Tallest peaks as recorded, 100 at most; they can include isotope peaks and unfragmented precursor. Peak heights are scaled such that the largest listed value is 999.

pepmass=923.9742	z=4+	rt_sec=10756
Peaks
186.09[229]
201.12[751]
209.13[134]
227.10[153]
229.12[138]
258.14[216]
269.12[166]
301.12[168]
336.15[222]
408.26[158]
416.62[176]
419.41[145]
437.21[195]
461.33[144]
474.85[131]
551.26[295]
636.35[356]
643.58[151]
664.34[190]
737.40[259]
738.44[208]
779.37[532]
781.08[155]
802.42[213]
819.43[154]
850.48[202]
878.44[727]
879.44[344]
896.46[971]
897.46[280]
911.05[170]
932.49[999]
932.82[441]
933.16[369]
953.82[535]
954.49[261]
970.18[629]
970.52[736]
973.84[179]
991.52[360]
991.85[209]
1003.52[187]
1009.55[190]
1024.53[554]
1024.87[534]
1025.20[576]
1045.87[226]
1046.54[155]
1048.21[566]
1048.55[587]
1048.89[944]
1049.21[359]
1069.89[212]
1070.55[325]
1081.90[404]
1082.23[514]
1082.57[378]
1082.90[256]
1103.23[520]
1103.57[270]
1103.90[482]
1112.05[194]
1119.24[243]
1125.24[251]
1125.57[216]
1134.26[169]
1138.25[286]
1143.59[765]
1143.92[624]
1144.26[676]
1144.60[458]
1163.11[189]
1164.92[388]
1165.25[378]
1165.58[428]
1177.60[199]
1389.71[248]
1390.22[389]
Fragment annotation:
636.35	y6
737.40	y7
850.48	y8
802.42	y20+++
953.82	y24+++
991.52	y25+++
1045.87	y26+++
1103.23	y28+++
1164.92	y30+++
201.12	b2
258.14	b3
336.15	int(TAY)
991.85	y25+++ 13C
1103.57	y28+++ 13C
1103.90	y28+++ 13C2
1165.25	y30+++ 13C
1165.58	y30+++ 13C2
Candidate: SLGQTAYLPLEDRYTQNREYLIAM[+15.9949]ITYALGGR - 90%
Formula: C164H258N44O51S
From protein: ATP-dependent zinc metalloprotease FtsH (ftsH-2, Q8KFM5)
Protein's organism: Chlorobaculum tepidum

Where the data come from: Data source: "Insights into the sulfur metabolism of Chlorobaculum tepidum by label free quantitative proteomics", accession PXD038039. Origin (species): Chlorobaculum tepidum TLS. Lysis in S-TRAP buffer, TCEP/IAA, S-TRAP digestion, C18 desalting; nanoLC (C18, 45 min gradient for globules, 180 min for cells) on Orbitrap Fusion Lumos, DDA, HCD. Recorded for this sample: material: whole cell lysate; time: 40 hours post incubation. Digestion protease: trypsin. Fragmentation type: HCD.